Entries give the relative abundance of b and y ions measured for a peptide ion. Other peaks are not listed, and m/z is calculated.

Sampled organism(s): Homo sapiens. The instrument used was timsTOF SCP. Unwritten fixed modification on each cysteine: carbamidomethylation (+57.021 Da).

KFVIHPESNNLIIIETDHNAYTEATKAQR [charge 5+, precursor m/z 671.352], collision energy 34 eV
302.18 60 y5(2+)
374.21 554 y3
375.24 337 b3
426.24 367 b7(2+)
452.75 505 y8(2+)
488.32 283 b4
502.31 391 y4
526.78 445 b9(2+)
569.80 493 y10(2+)
583.80 806 b10(2+)
603.36 409 y5
625.38 325 b5
626.82 566 y11(2+)
640.34 999 b11(2+)
674.39 608 y6
695.35 403 y12(2+)
696.89 752 b12(2+)
722.43 180 b6
753.43 500 b13(2+)
803.38 253 y14(2+)
803.44 391 y7
851.48 132 b7
867.91 397 y15(2+)
904.48 187 y8
924.45 493 y16(2+)
980.99 265 y17(2+)
1037.53 241 y18(2+)
1052.55 180 b9
1067.55 223 y9
1138.59 235 y10

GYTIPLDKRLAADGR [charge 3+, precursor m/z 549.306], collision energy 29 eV
221.09 118 b2
232.14 210 y2
322.14 412 b3
347.17 145 y3
379.72 200 y7(2+)
418.20 25 y4
443.76 619 y8(2+)
489.24 180 y5
501.28 150 y9(2+)
532.28 141 b5
557.82 158 y10(2+)
602.33 44 y6
606.35 999 y11(2+)
662.89 291 y12(2+)
713.41 276 y13(2+)
758.43 113 y7
886.52 170 y8

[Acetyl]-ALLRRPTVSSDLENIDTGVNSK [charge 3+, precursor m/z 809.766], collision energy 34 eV
234.14 815 y2
303.17 825 y6(2+)
348.19 597 y3
375.24 912 b6(2+)
447.26 521 y4
496.32 630 b4
504.28 445 y5
518.82 652 b9(2+)
605.33 597 y6
619.85 640 b11(2+)
720.35 608 y7
740.91 391 b13(2+)
749.48 510 b6
797.93 999 b14(2+)
854.47 413 b15(2+)
991.02 250 b18(2+)
1040.56 803 b19(2+)
1076.52 565 y10
1097.58 369 b20(2+)
1189.61 608 y11

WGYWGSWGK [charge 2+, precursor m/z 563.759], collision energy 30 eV
244.11 273 b2
390.21 519 y3
407.17 353 b3
477.25 273 y4
534.27 999 y5
720.35 220 y6
883.41 613 y7
940.43 206 y8

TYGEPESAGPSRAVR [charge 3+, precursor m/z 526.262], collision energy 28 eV
265.12 278 b2
322.14 746 b3
450.75 419 y9(2+)
451.18 407 b4
563.80 481 y11(2+)
656.83 999 y13(2+)
813.47 210 y8

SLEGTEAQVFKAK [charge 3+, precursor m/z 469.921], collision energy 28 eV
218.15 418 y2
296.69 745 y5(2+)
330.17 516 b3
346.24 295 y3
396.24 491 y7(2+)
460.76 679 y8(2+)
493.31 295 y4
511.29 622 y9(2+)
592.38 999 y5
595.81 418 b11(2+)
604.32 901 y11(2+)
688.31 720 b7
720.44 418 y6
791.48 590 y7
920.52 172 y8
1062.51 287 b10

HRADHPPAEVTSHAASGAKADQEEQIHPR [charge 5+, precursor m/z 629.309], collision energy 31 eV
272.17 240 y2
309.15 564 b5(2+)
357.68 435 b6(2+)
365.20 212 b3
409.23 447 y3
441.72 50 b8(2+)
480.23 312 b4
522.31 296 y4
555.78 352 b10(2+)
576.28 50 y9(2+)
606.30 508 b11(2+)
617.29 999 b5
649.82 441 b12(2+)
650.37 290 y5
675.84 407 y11(2+)
718.34 296 b13(2+)
739.87 251 y13(2+)
779.42 190 y6
783.39 391 y14(2+)
811.40 380 b7
818.91 273 y15(2+)
882.43 128 b8
908.46 56 y7
1222.58 296 y10

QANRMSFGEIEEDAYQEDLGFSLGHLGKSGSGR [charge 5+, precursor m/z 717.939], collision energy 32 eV
319.17 393 y3
324.67 503 y7(2+)
376.19 378 y4
381.22 999 y8(2+)
449.75 488 y9(2+)
463.23 802 y5
470.25 157 b4
478.26 692 y10(2+)
511.23 480 b9(2+)
567.77 732 b10(2+)
578.32 472 y12(2+)
591.32 173 y6
601.29 417 b5
632.29 519 b11(2+)
648.34 307 y7
651.85 684 y13(2+)
680.36 779 y14(2+)
688.32 409 b6
736.90 338 y15(2+)
754.33 378 b13(2+)
761.43 370 y8
789.85 724 b14(2+)
794.42 189 y16(2+)
835.39 79 b7
858.94 370 y17(2+)
892.41 212 b8
898.49 378 y9
922.97 322 y18(2+)
955.51 472 y10
1021.45 71 b9
1134.54 228 b10
1162.05 511 y22(2+)

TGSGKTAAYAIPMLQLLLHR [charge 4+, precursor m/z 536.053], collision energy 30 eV
312.18 381 y2
425.26 834 y3
532.27 422 b6
538.35 494 y4
560.84 999 y9(2+)
603.31 566 b7
651.43 803 y5
652.90 278 y11(2+)
674.35 669 b8
779.49 340 y6
892.57 793 y7
908.45 93 b10
1023.61 330 y8

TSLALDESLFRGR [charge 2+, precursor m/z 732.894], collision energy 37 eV
302.17 853 b3
373.21 999 b4
486.29 614 b5
535.31 239 y4
648.39 531 y5
730.36 395 b7
735.43 187 y6
817.39 697 b8
864.47 489 y7
979.50 125 y8
1092.58 708 y9
1163.62 94 y10

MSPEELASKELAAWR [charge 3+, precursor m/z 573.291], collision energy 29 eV
361.20 789 y2
432.24 420 y3
437.25 999 y7(2+)
503.27 280 y4
516.29 879 y9(2+)
572.83 899 y10(2+)
616.36 869 y5
637.35 669 y11(2+)
701.87 959 y12(2+)
745.40 430 y6
750.40 809 y13(2+)
793.91 769 y14(2+)
873.49 100 y7
960.53 320 y8
1031.56 200 y9
1144.65 559 y10
1273.69 190 y11